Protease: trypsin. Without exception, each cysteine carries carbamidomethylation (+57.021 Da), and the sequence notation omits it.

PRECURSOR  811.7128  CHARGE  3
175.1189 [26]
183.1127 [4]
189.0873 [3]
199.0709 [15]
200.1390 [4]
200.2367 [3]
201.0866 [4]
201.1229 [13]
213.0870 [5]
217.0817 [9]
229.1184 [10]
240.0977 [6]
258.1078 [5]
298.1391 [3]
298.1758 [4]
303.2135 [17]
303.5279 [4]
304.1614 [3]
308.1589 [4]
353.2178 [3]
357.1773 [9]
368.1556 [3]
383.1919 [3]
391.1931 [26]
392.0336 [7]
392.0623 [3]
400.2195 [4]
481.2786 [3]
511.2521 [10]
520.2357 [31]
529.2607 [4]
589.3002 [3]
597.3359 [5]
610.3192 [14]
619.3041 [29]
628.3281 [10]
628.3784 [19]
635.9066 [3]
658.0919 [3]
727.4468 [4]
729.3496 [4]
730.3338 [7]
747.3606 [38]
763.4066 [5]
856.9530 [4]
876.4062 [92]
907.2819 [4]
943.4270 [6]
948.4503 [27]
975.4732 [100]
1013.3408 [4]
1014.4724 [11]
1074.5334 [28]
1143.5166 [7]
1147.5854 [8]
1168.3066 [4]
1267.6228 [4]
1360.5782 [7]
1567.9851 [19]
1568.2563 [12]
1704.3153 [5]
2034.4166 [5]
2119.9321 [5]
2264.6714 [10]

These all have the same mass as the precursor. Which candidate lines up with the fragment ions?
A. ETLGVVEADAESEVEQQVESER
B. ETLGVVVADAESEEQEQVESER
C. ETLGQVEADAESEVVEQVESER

C fits best. Matched ions (b and y): 6 for A, 7 for B and 14 for C.

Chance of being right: 99%
Peak labels: 175.1189 is y1, 189.0873 is internal ES-28, 199.0709 is internal ES-18, 201.0866 is internal EA, 201.1229 is internal VE-28, 213.0870 is b2-18, 217.0817 is internal ES, 229.1184 is internal VE, 240.0977 is internal EQ-18, 258.1078 is internal EQ, 304.1614 is y2, 357.1773 is internal QVE, 383.1919 is b4-18, 391.1931 is y3, 400.2195 is internal TLGQ, 511.2521 is b5-18, 520.2357 is y4, 529.2607 is b5, 610.3192 is b6-18, 619.3041 is y5, 628.3281 is b6, 729.3496 is y6-18, 730.3338 is y6-17, 747.3606 is y6, 876.4062 is y7, 943.4270 is b9, 975.4732 is y8, 1014.4724 is b10, 1074.5334 is y9, 1143.5166 is b11